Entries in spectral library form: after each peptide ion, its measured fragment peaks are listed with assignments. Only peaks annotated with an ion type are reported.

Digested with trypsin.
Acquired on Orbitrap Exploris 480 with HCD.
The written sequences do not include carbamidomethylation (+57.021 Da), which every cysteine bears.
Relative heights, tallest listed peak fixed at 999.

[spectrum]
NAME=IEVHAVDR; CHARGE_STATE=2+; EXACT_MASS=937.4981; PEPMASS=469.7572
102.055 | 75 = imm. E
110.071 | 589 = imm. H
175.119 | 758 = y1
215.139 | 536 = a2
243.133 | 984 = b2
299.159 | 479 = y5^2+
348.692 | 363 = y6^2+
389.214 | 211 = y3
404.210 | 123 = y7-H2O^2+
413.213 | 99 = y7^2+
451.266 | 88 = a4
460.252 | 816 = y4
479.261 | 110 = b4
597.310 | 999 = y5
696.375 | 876 = y6
825.427 | 287 = y7
Est. probability: 0.99

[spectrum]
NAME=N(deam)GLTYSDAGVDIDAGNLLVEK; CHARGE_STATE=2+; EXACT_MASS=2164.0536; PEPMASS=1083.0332
136.075 | 91 = imm. Y
147.112 | 104 = y1
237.122 | 78 = internal-TY-CO
258.144 | 274 = a3
265.118 | 92 = internal-TY
276.155 | 275 = y2
286.140 | 125 = b3
359.190 | 144 = a4
366.131 | 49 = internal-YSD
369.176 | 401 = b4-H2O
375.223 | 345 = y3
387.187 | 377 = b4
467.174 | 78 = internal-TYSD
488.306 | 221 = y4
522.255 | 122 = a5
532.239 | 405 = b5-H2O
550.248 | 190 = b5
601.391 | 98 = y5
609.289 | 55 = a6
619.270 | 153 = b6-H2O
637.284 | 105 = b6
715.432 | 54 = y6
734.297 | 108 = b7-H2O
752.311 | 154 = b7
772.458 | 240 = y7
805.336 | 181 = b8-H2O
823.346 | 197 = b8
843.491 | 341 = y8
862.348 | 111 = b9-H2O
880.365 | 163 = b9
958.518 | 527 = y9
961.425 | 83 = b10-H2O
979.438 | 158 = b10
1071.604 | 299 = y10
1094.456 | 81 = b11
1169.604 | 49 = y11-NH3
1186.630 | 999 = y11
1207.557 | 48 = b12
1285.695 | 259 = y12
1342.719 | 876 = y13
1413.761 | 414 = y14
1528.779 | 340 = y15
1598.802 | 56 = y16-NH3
1615.820 | 615 = y16
1778.872 | 220 = y17
Est. probability: 0.99